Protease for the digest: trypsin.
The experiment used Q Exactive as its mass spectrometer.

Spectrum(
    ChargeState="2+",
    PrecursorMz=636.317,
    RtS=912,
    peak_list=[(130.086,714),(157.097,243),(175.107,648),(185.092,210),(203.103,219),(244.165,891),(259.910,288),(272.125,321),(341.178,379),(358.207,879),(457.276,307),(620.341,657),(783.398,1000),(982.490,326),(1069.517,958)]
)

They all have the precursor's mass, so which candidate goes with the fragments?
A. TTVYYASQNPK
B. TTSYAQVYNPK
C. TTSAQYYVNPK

TTSAQYYVNPK (C). Matched b and y ions stand at 4 for A, 6 for B and 8 for C.

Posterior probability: 0.99
Marked peaks: y(6) 783.398 | y(9) 1069.517 | y(2) 244.165 | y(3) 358.207 | y(1)-NH3 130.086 | y(5) 620.341 | a(2) 175.107 | y(3)-NH3 341.178 | y(8) 982.490 | b(3)-H2O 272.125 | y(4) 457.276 | b(2) 203.103 | b(2)-H2O 185.092